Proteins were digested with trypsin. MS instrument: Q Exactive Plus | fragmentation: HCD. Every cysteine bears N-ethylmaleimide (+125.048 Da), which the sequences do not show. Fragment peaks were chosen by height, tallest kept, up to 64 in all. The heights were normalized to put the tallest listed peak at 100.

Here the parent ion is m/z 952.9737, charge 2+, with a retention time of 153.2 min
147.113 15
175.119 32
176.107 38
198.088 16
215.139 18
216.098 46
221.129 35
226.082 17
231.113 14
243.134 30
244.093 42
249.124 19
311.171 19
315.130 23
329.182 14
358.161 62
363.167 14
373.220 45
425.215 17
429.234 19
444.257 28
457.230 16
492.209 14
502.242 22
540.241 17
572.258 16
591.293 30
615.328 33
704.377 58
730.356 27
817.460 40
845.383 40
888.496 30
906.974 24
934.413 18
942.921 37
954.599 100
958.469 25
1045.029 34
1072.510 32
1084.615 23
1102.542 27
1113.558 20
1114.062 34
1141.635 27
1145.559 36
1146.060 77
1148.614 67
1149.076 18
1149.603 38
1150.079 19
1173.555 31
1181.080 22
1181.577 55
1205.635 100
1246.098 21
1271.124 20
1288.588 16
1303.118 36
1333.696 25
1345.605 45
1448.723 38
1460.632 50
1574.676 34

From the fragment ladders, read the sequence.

Since the precursor at m/z 952.9737 has charge 2+, its neutral mass is 1903.933 Da.

y ions read from the C-terminal end; the starting point is water plus a proton (19.018):
y1 175.119: +156.101 = R
y3 373.220: +198.101 = a gap, perhaps P + T
y4 444.257: +71.037 = A
y5 591.293: +147.036 = M(+15.99)
y6 704.377: +113.084 = L/I
y7 817.460: +113.083 = L/I
y8 888.496: +71.036 = A
y10 1148.614: +260.118 = a gap, perhaps L/I + M(+15.99), or P + Y
y11 1205.635: +57.021 = G
y12 1333.696: +128.061 = Q
y13 1448.723: +115.027 = D
Subtracting the last y ion from MH+: 456.22 = unidentified residues

Starting from a proton (1.007), the b series reads from the N-terminus:
b2 243.134: +242.127 = a gap, perhaps E + L/I, or K + N
b3 358.161: +115.027 = D
b4 457.230: +99.069 = V
b5 572.258: +115.028 = D

Together the steps give {242.127}DVDQG{260.118}ALLM[+15.9949]A{198.101}R, with each open stretch written as its mass. Read L as L or I.

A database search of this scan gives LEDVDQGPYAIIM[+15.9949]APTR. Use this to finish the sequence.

242.127 Da is LE, whose residues add up to 242.127.
260.118 Da is PY, whose residues add up to 260.116.
198.101 Da is PT, whose residues add up to 198.100.
Peptide mass: 1903.935 Da (calculated).

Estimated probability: 0.99
Annotated peaks:
y(11) 1205.635
y(10) 1148.614
b(3) 358.161
y(6) 704.377
y(3) 373.220
y(7) 817.460
y(13) 1448.723
y(1) 175.119
y(8) 888.496
y(5) 591.293
b(2) 243.134
y(4) 444.257
y(11)-64 1141.635
y(12) 1333.696
y(10)-64 1084.615
a(4) 429.234
a(2) 215.139
b(5) 572.258
b(4) 457.230